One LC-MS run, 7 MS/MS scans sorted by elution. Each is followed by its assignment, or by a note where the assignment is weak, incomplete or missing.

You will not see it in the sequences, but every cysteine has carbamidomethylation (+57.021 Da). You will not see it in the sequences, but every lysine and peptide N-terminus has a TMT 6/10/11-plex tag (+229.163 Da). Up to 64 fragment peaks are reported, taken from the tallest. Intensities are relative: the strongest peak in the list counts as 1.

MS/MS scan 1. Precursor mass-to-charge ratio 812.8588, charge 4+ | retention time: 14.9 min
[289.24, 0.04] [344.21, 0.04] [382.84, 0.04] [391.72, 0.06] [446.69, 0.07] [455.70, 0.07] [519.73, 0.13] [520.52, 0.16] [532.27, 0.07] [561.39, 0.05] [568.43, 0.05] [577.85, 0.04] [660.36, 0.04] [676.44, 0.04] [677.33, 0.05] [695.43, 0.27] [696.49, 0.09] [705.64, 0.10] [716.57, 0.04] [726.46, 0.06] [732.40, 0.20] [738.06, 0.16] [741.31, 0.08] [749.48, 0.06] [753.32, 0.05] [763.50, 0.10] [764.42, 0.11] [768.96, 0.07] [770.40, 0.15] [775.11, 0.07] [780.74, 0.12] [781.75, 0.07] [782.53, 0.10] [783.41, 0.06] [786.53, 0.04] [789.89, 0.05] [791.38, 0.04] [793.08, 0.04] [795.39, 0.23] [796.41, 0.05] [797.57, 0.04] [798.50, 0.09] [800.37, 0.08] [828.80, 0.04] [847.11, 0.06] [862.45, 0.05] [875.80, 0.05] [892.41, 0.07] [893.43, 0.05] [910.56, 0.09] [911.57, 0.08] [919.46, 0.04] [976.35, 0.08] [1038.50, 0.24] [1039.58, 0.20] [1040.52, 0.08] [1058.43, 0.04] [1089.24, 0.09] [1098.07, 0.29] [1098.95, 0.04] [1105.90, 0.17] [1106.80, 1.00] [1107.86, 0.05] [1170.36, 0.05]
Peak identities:
- y3, 289.24
- y6, 561.39
- y7, 676.44
- y8, 763.50
- y9, 892.41
- y10^2, 520.52
- y13^2, 705.64
- b4, 695.43
- b5, 782.53
- b6, 910.56
- b7, 1038.50
- b17^2 or y20^2, 1105.90
- b4 13C, 696.49
- b5 13C, 783.41
Proposed peptide: QSSYSQQPYNNQGQQQNM[+15.9949]ESS[+27.9949]GSQGGR
Chance of being right: 60%
Alternatives: QSSYSQQPYNNQGQQQNM[+15.9949]ESSGS[+27.9949]QGGR (prob. 15%); QSSYSQQPYNNQGQQQNM[+15.9949]ES[+27.9949]SGSQGGR (prob. 15%)
Positional isomers that this scan does not fully resolve.

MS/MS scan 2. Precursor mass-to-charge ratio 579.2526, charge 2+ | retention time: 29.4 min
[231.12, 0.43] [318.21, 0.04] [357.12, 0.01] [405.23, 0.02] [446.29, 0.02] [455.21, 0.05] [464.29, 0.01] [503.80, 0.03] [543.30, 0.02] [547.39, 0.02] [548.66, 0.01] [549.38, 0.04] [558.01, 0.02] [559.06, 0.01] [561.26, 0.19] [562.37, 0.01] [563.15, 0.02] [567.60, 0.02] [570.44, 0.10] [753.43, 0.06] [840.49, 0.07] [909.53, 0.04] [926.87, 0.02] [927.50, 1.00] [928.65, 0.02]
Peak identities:
- y2, 231.12
- y3, 318.21
- y4, 405.23
- b4, 753.43
- b5, 840.49
- b6, 927.50
- b6-H2O, 909.53
- prec-H2O^2, 570.44
- b6 13C, 928.65
Proposed peptide: SCFESSPD
Chance of being right: 65%

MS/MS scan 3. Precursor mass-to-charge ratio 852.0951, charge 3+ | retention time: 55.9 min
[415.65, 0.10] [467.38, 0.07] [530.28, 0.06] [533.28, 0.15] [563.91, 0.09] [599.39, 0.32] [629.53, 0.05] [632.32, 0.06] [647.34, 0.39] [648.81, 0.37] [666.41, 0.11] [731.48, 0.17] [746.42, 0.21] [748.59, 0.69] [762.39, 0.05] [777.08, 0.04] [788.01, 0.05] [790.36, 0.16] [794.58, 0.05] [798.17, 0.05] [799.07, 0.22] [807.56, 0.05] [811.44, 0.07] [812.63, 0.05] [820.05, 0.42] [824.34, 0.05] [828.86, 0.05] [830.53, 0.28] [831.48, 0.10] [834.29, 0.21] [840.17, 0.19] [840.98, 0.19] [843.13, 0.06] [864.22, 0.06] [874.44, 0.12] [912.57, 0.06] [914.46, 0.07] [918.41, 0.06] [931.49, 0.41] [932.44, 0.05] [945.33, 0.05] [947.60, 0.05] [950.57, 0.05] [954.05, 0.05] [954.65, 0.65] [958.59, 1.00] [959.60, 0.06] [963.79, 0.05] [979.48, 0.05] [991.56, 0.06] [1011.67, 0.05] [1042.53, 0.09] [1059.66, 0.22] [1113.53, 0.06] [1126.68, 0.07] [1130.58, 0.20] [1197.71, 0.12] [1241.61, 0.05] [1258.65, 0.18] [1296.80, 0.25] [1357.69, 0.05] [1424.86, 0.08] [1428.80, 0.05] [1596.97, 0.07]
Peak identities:
- y4, 533.28
- y5, 647.34
- y6, 746.42
- y7, 874.44
- y8, 931.49
- y9, 1059.66
- y9^2, 530.28
- y10, 1130.58
- y11, 1258.65
- y12, 1357.69
- y13, 1428.80
- y15, 1596.97
- y15^2, 799.07
- y17^2, 912.57
- b4, 632.32
- b5, 731.48
- b6, 830.53
- b7, 958.59
- b9, 1126.68
- b9^2, 563.91
- b10, 1197.71
- b10^2, 599.39
- b11, 1296.80
- b11^2, 648.81
- b12, 1424.86
- b13^2, 748.59
- b15^2, 840.98
- b17^2, 954.65
- b18^2, 1011.67
- y8-NH3, 914.46
- y9-NH3, 1042.53
- y10-NH3, 1113.53
- y11-NH3, 1241.61
- b6 13C, 831.48
- y8 13C, 932.44
- b7 13C, 959.60
Proposed peptide: TAS[+27.9949]DVVQPAAVQAQGQVNDENR
Chance of being right: 45%
Alternatives: T[+27.9949]ASDVVQPAAVQAQGQVNDENR (prob. 40%)
Positional isomers that this scan does not fully resolve.

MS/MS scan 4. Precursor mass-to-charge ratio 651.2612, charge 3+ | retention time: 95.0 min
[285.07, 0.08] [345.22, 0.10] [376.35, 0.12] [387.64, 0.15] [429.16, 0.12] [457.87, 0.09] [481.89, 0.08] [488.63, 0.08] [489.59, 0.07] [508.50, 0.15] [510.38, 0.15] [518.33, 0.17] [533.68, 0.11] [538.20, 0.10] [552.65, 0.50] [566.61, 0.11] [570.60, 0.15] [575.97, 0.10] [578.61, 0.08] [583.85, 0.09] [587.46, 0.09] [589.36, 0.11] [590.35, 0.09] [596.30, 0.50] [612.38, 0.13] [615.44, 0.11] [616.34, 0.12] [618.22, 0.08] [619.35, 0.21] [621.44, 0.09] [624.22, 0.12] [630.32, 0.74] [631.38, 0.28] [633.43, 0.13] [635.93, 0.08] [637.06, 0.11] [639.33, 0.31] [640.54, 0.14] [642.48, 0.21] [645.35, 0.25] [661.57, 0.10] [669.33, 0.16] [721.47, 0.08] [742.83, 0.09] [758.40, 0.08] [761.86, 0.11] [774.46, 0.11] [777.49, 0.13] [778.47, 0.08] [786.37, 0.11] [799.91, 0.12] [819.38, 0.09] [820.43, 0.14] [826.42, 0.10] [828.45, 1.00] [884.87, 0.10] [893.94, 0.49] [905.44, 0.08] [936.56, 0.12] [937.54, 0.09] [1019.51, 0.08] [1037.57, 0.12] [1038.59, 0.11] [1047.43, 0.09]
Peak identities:
- y12, 1047.43
- b1, 345.22
- b4, 630.32
- b6, 758.40
- b7, 905.44
- b8^2, 481.89
- b9, 1019.51
- b9^2, 510.38
- b10^2, 575.97
- b13^2, 661.57
- b14^2, 742.83
- b16^2, 799.91
- b17^2, 828.45
- b18^2, 893.94
- b4-H2O, 612.38
- b5-H2O, 669.33
- prec-H2O^3, 645.35
Proposed peptide: DPGMGAM[+15.9949]GGMGGGM[+31.9898]GGGMF
Chance of being right: 20%
Alternatives: DPGM[+15.9949]GAMGGMGGGM[+31.9898]GGGMF (prob. 15%)
Positional isomers that this scan does not fully resolve.

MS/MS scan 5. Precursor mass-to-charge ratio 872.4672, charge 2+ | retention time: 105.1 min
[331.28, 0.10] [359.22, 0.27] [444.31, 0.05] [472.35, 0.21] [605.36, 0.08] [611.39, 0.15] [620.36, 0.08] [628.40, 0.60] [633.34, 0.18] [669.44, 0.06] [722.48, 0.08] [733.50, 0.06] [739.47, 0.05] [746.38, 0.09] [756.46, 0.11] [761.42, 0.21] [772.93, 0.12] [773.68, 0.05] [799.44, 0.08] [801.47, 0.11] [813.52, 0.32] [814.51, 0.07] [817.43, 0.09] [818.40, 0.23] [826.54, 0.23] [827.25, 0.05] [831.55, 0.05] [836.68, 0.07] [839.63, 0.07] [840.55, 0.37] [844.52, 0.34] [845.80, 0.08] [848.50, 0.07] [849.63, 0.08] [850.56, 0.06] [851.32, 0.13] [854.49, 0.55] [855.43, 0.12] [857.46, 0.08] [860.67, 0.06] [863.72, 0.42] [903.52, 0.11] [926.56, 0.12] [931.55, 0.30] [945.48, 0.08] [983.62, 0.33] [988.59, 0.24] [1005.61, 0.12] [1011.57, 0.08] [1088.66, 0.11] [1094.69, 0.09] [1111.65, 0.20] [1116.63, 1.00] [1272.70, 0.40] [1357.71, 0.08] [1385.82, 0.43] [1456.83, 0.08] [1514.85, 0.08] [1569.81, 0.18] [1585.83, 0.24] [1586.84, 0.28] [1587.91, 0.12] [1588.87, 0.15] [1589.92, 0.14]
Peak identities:
- y6, 628.40
- y7, 756.46
- y8, 813.52
- y9, 926.56
- y10, 983.62
- y12, 1272.70
- y13, 1385.82
- b1, 359.22
- b2, 472.35
- b4, 761.42
- b5, 818.40
- b6, 931.55
- b7, 988.59
- b8, 1116.63
- b11, 1357.71
- b12, 1456.83
- b13, 1569.81
- y6-NH3, 611.39
- y7-NH3, 739.47
- y11-H2O, 1094.69
- b5-NH3, 801.47
- a1, 331.28
- a2, 444.31
- a4, 733.50
- a6, 903.52
- a8, 1088.66
- prec-H2O^2, 863.72
- y8 13C, 814.51
Proposed peptide: ELCQ[+0.9840]GLGQPGSVLR
Chance of being right: 90%
Explained intensity: 57% | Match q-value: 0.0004

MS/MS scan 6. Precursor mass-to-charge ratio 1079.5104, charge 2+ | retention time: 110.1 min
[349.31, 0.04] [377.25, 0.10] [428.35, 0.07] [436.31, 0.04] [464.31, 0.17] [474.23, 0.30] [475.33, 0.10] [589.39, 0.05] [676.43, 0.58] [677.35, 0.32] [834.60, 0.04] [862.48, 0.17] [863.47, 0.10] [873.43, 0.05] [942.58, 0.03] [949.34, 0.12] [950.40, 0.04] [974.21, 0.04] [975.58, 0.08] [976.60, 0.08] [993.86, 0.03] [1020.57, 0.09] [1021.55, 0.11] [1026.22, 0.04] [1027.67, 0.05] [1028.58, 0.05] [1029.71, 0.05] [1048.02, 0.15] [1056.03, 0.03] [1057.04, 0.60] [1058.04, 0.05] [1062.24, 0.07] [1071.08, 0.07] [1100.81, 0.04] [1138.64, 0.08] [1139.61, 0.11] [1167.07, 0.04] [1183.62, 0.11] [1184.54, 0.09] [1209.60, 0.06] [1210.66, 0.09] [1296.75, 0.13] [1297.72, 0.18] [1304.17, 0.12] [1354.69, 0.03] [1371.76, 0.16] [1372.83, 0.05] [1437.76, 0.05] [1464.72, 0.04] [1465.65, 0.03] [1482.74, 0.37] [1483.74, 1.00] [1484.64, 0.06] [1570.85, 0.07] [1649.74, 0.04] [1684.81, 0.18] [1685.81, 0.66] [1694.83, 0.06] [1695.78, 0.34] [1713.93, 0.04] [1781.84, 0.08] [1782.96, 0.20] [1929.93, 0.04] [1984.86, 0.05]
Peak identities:
- y4, 474.23
- y5, 589.39
- y9, 949.34
- y10, 1020.57
- y11, 1183.62
- y14, 1482.74
- y16, 1694.83
- y17, 1781.84
- b1, 377.25
- b2, 464.31
- b4, 676.43
- b7, 975.58
- b8, 1138.64
- b9, 1209.60
- b14, 1684.81
- y14-H2O, 1464.72
- a1, 349.31
- a2, 436.31
- a6, 834.60
- a15, 1713.93
- y8 or b6, 862.48
- y12 or b10, 1296.75
- y4 13C, 475.33
- b4 13C, 677.35
- y9 13C, 950.40
- y11 13C, 1184.54
Proposed peptide: FSPDGELYASGSEDGT[+27.9949]LR
Chance of being right: 80%

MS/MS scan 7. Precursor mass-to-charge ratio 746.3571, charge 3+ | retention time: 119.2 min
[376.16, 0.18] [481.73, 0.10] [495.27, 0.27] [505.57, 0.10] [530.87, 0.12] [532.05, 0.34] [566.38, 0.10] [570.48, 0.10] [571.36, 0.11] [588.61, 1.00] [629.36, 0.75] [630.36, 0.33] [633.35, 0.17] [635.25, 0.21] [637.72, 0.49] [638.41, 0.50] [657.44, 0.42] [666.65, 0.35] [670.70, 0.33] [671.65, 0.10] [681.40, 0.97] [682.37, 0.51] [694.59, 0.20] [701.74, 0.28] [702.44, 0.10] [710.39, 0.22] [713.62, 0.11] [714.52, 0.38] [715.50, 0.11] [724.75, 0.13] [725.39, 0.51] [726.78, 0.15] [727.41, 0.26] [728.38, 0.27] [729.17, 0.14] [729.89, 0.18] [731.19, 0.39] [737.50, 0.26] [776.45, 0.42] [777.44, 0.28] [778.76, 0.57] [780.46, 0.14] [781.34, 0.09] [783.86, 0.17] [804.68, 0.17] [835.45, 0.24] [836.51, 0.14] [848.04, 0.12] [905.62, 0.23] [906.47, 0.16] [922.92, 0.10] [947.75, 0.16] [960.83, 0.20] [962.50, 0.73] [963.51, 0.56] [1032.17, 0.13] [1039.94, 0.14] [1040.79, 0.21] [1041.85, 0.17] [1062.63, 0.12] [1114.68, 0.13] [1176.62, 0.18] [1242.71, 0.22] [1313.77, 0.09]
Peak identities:
- y5, 629.36
- y6, 776.45
- y7, 905.62
- y8, 962.50
- y8^2, 481.73
- y10, 1176.62
- y13^2, 729.89
- y14^2, 778.76
- b4, 681.40
- b6, 835.45
- b10^2, 637.72
- b11^2, 666.65
- b12^2, 731.19
- b13^2, 804.68
- b11-H2O^2, 657.44
- b9^2 or y10^2, 588.61
- y5 13C, 630.36
- b4 13C, 682.37
- b6 13C, 836.51
- y7 13C, 906.47
- y8 13C, 963.51
Proposed peptide: SFGCPGPQDVGEFPEEVR as its M+1 isotope
Chance of being right: 98%
Explained intensity: 52% | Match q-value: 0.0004

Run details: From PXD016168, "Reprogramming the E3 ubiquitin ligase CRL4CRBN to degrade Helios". The biological source of the sample is Homo sapiens. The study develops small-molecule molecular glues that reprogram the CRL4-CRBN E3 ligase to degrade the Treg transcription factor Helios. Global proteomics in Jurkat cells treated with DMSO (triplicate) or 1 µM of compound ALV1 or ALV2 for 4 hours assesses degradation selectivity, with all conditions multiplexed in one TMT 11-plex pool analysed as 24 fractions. Sample details: run type: fraction series; strain: Jurkat; material: cells; health: T-cell acute lymphoblastic leukemia cell line; time: 4 hours; tmt channels: vehicle (DMSO) x3, ALV1 1 µM, ALV2 1 µM; fraction: 12. Proteins were cut into peptides with trypsin. Acquired on Orbitrap Fusion Lumos with CID. Fragment tolerance: 0.5 m/z.